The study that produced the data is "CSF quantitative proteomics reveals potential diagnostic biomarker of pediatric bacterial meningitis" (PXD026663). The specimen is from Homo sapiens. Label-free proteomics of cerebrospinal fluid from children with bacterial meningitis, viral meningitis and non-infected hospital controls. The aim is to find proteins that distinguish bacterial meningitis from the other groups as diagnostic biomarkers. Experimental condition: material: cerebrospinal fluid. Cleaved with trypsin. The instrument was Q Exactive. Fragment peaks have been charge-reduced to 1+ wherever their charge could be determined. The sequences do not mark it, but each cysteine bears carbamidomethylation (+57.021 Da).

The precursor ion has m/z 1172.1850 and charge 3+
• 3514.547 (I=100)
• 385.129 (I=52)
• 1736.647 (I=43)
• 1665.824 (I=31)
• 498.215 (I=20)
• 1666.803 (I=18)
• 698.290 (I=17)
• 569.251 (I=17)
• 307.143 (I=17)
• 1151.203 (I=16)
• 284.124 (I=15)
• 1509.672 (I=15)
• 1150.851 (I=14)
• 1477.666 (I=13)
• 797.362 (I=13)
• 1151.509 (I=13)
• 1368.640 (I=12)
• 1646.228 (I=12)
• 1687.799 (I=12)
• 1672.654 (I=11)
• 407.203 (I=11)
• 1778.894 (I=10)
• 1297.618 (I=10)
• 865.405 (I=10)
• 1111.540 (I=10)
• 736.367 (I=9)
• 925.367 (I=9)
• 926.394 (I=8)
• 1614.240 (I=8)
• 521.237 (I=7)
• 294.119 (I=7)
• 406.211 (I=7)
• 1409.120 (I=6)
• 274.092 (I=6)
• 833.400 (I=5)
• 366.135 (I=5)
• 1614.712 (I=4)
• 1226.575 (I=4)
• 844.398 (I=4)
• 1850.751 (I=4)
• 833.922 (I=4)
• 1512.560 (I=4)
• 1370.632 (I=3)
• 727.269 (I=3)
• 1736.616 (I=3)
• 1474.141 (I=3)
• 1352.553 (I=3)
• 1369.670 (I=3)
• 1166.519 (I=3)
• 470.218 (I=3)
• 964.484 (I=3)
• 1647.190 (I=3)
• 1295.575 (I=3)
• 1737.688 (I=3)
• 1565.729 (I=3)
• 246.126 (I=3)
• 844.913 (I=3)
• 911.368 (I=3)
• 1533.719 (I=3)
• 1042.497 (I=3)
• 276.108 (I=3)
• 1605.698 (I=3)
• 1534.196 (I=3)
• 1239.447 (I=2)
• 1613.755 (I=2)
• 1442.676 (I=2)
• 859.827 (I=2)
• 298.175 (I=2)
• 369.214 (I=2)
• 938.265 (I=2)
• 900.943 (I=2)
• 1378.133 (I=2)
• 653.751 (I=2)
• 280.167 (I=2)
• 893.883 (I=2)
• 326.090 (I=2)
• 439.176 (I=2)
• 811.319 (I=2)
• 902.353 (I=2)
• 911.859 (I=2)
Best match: SHCIAEVENDEM[+15.9949]PADLPSLAADFVESKDVCK with a sodium ion in place of a proton (+21.982 Da) (unlocalised) (confidence 90%)
Source protein: Albumin (ALB, P02768) | Position in protein: 311-341 | Observed mass: 3513.533 Da
Identified fragments:
280.17: int. LPS-H2O
284.12: int. PAD
298.18: int. LPS
307.14: y2+
369.21: int. PSLA
385.13: b3+
406.21: y3+
470.22: a4+
498.22: b4+
521.24: y4+
569.25: b5+
653.75: b11++
698.29: b6+
727.27: b12++
736.37: y6+
797.36: b7+
811.32: b14++
833.40: y15++
859.83: b15-H2O++
865.41: y7+
925.37: b16++
926.39: b8+
964.48: y8+
1111.54: y9+
1150.85: precursor-CH4SO+++
1166.52: precursor-NH3+++
1226.58: y10+
1297.62: y11+
1368.64: y12+
1409.12: y25++
1533.72: y28-CH4SO++
1565.73: y28++
1665.82: y15+
1672.65: b15-CH4SO+
1736.65: b15+
1778.89: y16+
3514.55: precursor+